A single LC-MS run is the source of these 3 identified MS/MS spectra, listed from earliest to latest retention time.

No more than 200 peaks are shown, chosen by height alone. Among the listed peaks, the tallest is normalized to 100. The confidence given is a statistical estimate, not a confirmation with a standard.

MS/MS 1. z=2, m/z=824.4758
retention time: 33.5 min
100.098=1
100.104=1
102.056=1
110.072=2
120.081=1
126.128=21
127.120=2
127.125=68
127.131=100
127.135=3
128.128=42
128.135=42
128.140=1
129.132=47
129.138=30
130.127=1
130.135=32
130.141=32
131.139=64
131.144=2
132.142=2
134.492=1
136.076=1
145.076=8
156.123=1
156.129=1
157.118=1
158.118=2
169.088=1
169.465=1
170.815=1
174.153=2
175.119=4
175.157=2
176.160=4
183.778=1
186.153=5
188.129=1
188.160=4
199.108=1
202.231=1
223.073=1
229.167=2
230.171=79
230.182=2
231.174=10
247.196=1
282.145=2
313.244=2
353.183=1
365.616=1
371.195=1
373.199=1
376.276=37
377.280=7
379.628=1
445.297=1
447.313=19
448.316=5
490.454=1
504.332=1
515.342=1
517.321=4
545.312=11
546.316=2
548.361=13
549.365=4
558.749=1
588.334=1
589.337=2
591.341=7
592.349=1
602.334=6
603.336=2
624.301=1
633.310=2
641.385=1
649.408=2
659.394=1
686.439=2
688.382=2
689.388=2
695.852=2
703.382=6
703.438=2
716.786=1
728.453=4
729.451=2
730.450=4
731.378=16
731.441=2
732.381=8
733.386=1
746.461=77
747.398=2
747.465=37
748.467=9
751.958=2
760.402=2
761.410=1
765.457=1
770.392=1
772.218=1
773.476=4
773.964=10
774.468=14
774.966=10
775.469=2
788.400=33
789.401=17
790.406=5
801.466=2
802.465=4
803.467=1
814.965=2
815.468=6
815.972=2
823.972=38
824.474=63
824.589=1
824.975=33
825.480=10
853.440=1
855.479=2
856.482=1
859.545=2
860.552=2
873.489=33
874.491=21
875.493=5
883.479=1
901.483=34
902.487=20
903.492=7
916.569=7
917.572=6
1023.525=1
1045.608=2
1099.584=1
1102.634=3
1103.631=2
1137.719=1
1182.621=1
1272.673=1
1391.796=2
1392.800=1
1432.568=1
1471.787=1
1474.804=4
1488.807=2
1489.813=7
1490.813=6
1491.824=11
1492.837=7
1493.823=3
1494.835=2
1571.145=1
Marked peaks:
ion	m/z
E immonium	102.056
tag reporter	126.128
tag reporter	127.120
tag reporter	127.125
tag reporter	127.131
tag reporter	127.135
tag reporter	128.128
tag reporter	128.135
tag reporter	128.140
tag reporter	129.132
tag reporter	129.138
tag reporter	130.127
tag reporter	130.135
tag reporter	130.141
tag reporter	131.139
tag reporter	131.144
tag reporter isotope	132.142
int PT	199.108
tag ion	230.171
tag ion isotope	231.174
int PTTA	371.195
y1	376.276
y1 isotope	377.280
y2	447.313
y2 isotope	448.316
a2	517.321
b2	545.312
b2 isotope	546.316
y3	548.361
y3 isotope	549.365
b3	602.334
b3 isotope	603.336
y4	649.408
a4	703.382
y5-H2O	728.453
y5-H2O isotope	729.451
b4	731.378
b4 isotope	732.381
b4 2nd isotope	733.386
y5	746.461
y5 isotope	747.465
y5 2nd isotope	748.467
a5	760.402
a5 isotope	761.410
b5-H2O	770.392
b5	788.400
b5 isotope	789.401
b5 2nd isotope	790.406
prec-H2O 2+	814.965
prec-H2O 2+ isotope	815.468
prec-H2O 2+ 2nd isotope	815.972
prec 2+	823.972
prec 2+ isotope	824.474
prec 2+ 2nd isotope	824.975
prec 2+ 3rd isotope	825.480
y6	859.545
y6 isotope	860.552
a6	873.489
a6 isotope	874.491
a6 2nd isotope	875.493
b6-H2O	883.479
b6	901.483
b6 isotope	902.487
b6 2nd isotope	903.492
y7	916.569
y7 isotope	917.572
y8	1045.608
b8	1099.584
y9	1102.634
y9 isotope	1103.631
b9-H2O	1182.621
Interpretation: [TMT6plex]-SK[Succinyl]GEGIPTTAK[TMT6plex] with an M+1 precursor (probable)
Monoisotopic mass: 1645.9292 Da
Cleavages seen: 9 of 10

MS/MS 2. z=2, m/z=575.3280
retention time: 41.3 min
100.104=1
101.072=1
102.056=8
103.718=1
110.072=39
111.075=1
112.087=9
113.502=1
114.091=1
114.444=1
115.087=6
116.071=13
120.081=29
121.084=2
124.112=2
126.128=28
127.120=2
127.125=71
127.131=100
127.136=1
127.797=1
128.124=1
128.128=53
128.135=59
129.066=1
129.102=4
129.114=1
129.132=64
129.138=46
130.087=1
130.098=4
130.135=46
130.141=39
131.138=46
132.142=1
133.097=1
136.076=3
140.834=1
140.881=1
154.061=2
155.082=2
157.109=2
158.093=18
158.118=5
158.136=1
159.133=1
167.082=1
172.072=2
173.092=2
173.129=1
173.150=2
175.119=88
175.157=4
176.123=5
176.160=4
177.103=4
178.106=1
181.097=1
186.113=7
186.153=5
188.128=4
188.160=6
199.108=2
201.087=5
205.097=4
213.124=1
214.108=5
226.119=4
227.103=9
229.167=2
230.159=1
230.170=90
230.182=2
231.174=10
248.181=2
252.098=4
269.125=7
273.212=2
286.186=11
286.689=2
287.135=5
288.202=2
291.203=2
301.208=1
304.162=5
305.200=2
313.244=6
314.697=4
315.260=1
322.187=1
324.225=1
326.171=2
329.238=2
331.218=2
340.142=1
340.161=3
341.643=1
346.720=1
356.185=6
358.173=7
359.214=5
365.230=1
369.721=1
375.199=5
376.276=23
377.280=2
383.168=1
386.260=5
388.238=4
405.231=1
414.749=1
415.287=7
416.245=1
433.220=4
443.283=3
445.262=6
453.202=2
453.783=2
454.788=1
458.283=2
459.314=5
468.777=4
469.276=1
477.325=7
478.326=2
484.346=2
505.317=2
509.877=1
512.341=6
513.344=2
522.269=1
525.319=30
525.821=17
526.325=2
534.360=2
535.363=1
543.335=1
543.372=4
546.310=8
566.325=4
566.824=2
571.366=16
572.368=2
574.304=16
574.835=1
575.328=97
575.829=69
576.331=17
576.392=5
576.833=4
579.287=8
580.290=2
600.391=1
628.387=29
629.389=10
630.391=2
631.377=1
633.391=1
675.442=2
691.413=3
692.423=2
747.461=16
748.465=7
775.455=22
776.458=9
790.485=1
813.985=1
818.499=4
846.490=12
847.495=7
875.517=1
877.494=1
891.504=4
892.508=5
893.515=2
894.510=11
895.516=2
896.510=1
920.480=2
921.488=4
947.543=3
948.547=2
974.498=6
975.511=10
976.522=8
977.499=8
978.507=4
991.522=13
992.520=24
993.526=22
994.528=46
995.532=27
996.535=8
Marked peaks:
ion	m/z
E immonium	102.056
R-NH3 immonium	112.087
F immonium	120.081
F immonium isotope	121.084
tag reporter	126.128
tag reporter	127.120
tag reporter	127.125
tag reporter	127.131
tag reporter	127.136
tag reporter	128.124
tag reporter	128.128
tag reporter	128.135
R immonium	129.114
tag reporter	129.132
tag reporter	129.138
tag reporter	130.135
tag reporter	130.141
tag reporter	131.138
tag reporter isotope	132.142
y1-H2O	157.109
y1-NH3	158.093
y1	175.119
y1 isotope	176.123
tag ion	230.170
tag ion isotope	231.174
y2-NH3	287.135
y2	304.162
a1	315.260
y3-NH3	358.173
y3	375.199
b5-H2O 2+	414.749
y4	522.269
a2	543.372
prec-H2O 2+	566.325
prec-H2O 2+ isotope	566.824
b2	571.366
b2 isotope	572.368
prec 2+	575.328
prec 2+ isotope	575.829
prec 2+ 2nd isotope	576.331
prec 2+ 3rd isotope	576.833
y5	579.287
y5 isotope	580.290
a3	600.391
b3	628.387
b3 isotope	629.389
b3 2nd isotope	630.391
a4	747.461
a4 isotope	748.465
b4	775.455
b4 isotope	776.458
a5	818.499
b5	846.490
b5 isotope	847.495
Interpretation: [TMT6plex]-LK[Succinyl]GFAER (probable)
Monoisotopic mass: 1148.6393 Da
Cleavages seen: 5 of 6

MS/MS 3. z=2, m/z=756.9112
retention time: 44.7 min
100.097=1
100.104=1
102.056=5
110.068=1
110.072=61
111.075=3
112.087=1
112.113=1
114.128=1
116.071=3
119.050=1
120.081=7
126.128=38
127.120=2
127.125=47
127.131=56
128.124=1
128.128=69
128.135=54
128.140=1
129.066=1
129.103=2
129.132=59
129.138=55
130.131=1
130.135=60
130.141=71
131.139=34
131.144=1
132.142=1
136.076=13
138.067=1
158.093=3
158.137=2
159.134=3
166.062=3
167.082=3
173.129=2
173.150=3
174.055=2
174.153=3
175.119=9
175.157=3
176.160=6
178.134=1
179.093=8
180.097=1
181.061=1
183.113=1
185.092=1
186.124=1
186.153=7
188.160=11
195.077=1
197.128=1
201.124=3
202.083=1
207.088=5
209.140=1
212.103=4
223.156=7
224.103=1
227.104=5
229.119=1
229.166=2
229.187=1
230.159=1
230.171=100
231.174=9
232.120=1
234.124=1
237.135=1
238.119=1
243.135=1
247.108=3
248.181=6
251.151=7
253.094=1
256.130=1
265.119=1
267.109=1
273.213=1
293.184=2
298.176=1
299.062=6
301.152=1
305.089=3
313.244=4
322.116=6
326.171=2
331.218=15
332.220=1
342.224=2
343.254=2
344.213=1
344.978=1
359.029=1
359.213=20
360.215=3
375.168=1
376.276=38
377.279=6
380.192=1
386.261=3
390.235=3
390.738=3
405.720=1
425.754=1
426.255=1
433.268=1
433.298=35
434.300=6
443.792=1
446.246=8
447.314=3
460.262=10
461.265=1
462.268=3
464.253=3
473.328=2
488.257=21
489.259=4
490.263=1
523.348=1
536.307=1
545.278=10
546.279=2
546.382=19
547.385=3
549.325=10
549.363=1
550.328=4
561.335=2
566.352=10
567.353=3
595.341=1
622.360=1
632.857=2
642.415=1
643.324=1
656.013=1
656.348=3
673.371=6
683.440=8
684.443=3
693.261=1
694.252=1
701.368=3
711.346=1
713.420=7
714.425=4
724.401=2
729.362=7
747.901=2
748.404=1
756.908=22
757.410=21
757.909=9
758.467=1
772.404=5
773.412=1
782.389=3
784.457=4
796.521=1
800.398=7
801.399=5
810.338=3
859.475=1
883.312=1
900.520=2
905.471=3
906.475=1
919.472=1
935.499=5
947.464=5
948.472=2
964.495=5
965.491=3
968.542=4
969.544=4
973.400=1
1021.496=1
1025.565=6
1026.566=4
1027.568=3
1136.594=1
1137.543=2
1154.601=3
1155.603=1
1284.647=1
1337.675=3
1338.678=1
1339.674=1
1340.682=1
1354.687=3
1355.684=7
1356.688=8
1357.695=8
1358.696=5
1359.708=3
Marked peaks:
ion	m/z
E immonium	102.056
F immonium	120.081
tag reporter	126.128
tag reporter	127.120
tag reporter	127.125
tag reporter	127.131
tag reporter	128.124
tag reporter	128.128
tag reporter	128.135
tag reporter	128.140
tag reporter	129.132
tag reporter	129.138
tag reporter	130.131
tag reporter	130.135
tag reporter	130.141
tag reporter	131.139
tag reporter	131.144
tag reporter isotope	132.142
tag ion	230.171
tag ion isotope	231.174
int PSA-H2O	238.119
int PSA	256.130
a1	331.218
a1 isotope	332.220
b1	359.213
b1 isotope	360.215
y1	376.276
y1 isotope	377.279
a2	460.262
a2 isotope	461.265
b2	488.257
b2 isotope	489.259
b2 2nd isotope	490.263
b3	545.278
b3 isotope	546.279
y2-NH3	549.325
y2-NH3 isotope	550.328
y2	566.352
y2 isotope	567.353
a5	701.368
b5-H2O	711.346
y3	713.420
y3 isotope	714.425
b5	729.362
prec-H2O 2+	747.901
prec-H2O 2+ isotope	748.404
prec 2+	756.908
prec 2+ isotope	757.410
prec 2+ 2nd isotope	757.909
a6	772.404
a6 isotope	773.412
b6-H2O	782.389
y4	784.457
b6	800.398
b6 isotope	801.399
a7	919.472
b7	947.464
b7 isotope	948.472
y6	968.542
y6 isotope	969.544
y7	1025.565
y7 isotope	1026.566
y7 2nd isotope	1027.568
y8-H2O	1136.594
b8	1137.543
y8	1154.601
y8 isotope	1155.603
Interpretation: [TMT6plex]-EEGPSAFW[Trp->Kynurenin]K[TMT6plex] (probable)
Monoisotopic mass: 1511.8026 Da
Cleavages seen: 7 of 8

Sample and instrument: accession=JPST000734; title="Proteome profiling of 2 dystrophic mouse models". Species sampled: Mus musculus. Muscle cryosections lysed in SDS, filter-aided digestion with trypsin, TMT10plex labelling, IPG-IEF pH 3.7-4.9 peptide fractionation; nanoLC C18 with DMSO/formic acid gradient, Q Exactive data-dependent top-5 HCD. Conditions of this sample: strain: C57BL/6 background; material: tibialis anterior muscle; health: mixed: healthy and Duchenne muscular dystrophy models; time: 16 weeks of age; multiplexed genotypes: wild type, mdx, mdx52 (3 mice each); fraction: IEF fraction 50. Digest: trypsin. Measured on Q Exactive (HCD).